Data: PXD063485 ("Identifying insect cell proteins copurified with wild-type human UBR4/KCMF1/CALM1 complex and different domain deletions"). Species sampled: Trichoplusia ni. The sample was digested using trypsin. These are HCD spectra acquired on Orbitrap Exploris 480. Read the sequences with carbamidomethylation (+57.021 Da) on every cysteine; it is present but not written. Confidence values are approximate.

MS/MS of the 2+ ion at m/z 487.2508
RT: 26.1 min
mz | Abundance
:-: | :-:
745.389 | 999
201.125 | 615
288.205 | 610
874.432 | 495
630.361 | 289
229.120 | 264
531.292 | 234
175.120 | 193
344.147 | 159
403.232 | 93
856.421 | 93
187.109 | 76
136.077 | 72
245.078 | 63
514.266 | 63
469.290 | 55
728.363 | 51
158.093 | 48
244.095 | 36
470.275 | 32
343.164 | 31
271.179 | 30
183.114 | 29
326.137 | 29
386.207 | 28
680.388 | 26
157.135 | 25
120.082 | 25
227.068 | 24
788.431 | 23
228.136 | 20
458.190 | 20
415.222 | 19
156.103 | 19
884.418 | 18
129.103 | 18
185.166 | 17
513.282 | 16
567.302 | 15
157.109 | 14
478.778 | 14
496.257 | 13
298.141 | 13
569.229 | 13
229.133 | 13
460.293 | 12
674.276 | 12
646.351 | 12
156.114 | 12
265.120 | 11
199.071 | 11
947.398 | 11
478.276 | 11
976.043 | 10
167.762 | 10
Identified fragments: 175.120: y1 +R, 288.205: y2 +L, 403.232: y3 +D, 531.292: y4 +Q, 630.361: y5 +V, 745.389: y6 +D, 874.432: y7 +E, 229.120: b2 +VE, 344.147: b3 +D, 157.109: y1-H2O, 158.093: y1-NH3, 271.179: y2-NH3, 386.207: y3-NH3, 513.282: y4-H2O, 514.266: y4-NH3, 728.363: y6-NH3, 856.421: y7-H2O, 326.137: b3-H2O, 201.125: a2, 227.068: internal ED-H2O, 228.136: internal VQ, 244.095: internal QD, 245.078: internal ED, 343.164: internal DVQ, 458.190: internal DVQD
Putative peptide: VEDVQDLR
ID confidence: 0.99
Modified residues: none; Monoisotopic mass: 972.4876 Da; Share of listed intensity explained: 87%; Backbone bonds with an ion: 7 of 7; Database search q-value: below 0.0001; From protein: Ataxin-2-like protein (LOC113495904, A0A7E5VQT9); Position in protein: 425-432; Protein's organism: Trichoplusia ni; Neutral mass: 972.487 Da; Residues whose order the peaks leave open: none